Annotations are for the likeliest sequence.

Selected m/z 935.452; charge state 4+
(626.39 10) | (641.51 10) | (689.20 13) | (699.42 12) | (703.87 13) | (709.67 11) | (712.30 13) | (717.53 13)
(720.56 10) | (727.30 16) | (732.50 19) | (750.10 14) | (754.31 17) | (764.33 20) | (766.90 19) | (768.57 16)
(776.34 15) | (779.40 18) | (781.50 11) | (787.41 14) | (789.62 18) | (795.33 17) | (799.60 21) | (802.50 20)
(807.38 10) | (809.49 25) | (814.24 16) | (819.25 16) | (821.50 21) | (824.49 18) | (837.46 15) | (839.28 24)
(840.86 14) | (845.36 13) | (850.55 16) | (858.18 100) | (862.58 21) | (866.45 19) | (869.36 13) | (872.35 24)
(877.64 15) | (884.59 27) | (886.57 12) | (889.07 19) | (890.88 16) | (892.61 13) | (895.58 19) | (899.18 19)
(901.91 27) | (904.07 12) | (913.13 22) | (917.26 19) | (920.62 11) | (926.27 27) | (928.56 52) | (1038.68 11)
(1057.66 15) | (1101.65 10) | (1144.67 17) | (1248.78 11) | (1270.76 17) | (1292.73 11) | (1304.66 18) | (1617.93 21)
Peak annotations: 732.50 y6; 928.56 y8 +PV; 1057.66 y9 +E; 1144.67 y10 +S; 1617.93 y15; 858.18 y16++ +P; 795.33 b7; 884.59 b18++
Shortlist:
1. AGYFENINGTEGSVSAIGAVSPPGGDFSEPVTQNTLR (0.90)
Modifications: none
Formula: C162H248N44O58
Explained intensity: 23%
Bond coverage: 8 of 36
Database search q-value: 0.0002
Stretches of unproven order: A1-I7, N8-G18, A19-S21, P23-F27, P30-V31, T32-R37

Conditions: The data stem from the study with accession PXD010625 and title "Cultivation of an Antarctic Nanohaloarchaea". Experimental condition: run type: fraction series; organism: Candidatus Nanohaloarchaeum antarcticus with Halorubrum lacusprofundi (enrichment co-culture); material: cells (whole cell protein extract); extract: SDS-PAGE gel slice, in-gel trypsin digest; fraction: gel slice 95-175 kDa. Protease: trypsin. Tandem mass spectra were obtained on Orbitrap Fusion Lumos. The fragment scans are low resolution (about ±0.5 m/z).